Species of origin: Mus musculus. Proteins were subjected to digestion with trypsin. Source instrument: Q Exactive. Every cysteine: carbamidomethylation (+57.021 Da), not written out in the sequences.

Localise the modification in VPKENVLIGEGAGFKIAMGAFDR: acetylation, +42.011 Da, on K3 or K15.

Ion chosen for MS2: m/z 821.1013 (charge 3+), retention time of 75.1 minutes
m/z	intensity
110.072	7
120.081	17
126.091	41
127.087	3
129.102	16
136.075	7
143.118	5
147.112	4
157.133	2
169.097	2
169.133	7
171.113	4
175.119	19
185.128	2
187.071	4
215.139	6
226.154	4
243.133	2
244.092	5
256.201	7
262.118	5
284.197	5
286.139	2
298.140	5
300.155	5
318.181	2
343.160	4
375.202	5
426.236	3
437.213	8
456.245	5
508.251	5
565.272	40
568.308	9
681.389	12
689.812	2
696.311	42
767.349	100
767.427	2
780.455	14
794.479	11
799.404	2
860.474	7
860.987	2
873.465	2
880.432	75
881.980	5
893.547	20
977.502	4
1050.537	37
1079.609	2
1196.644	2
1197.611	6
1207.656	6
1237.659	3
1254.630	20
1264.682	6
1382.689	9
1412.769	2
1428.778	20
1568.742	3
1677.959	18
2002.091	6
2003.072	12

Modified at K15: VPKENVLIGEGAGFK(+42.01)IAMGAFDR. The ion evidence from b8 at 893.547, y9 at 1050.537 and y11 at 1254.630 matches a modified K15 and not a modification on K3.

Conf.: 0.98
Ion assignments: immonium F = 120.081, immonium K(ac)-NH3 = 126.091, immonium K(ac) = 143.118, int IA-CO = 157.133, a2 = 169.133, int IG = 171.113, y1 = 175.119, int IA = 185.128, int GE = 187.071, int PK = 226.154, int EN = 244.092, int K(+42.01)I-CO = 256.201, int K(+42.01)I = 284.197, int IGE = 300.155, int FK(+42.01) = 318.181, int ENV = 343.160, int GFK(+42.01) = 375.202, y3 = 437.213, int ENVL = 456.245, y4 = 508.251, y5 = 565.272, b5 = 568.308, int PKENVL = 681.389, y6 = 696.311, y7 = 767.349, b7 = 780.455, y8 = 880.432, b8 = 893.547, y9 = 1050.537, b10 = 1079.609, y10 = 1197.611, b12 = 1207.656, y11 = 1254.630, b13 = 1264.682, y13 = 1382.689, y15 = 1568.742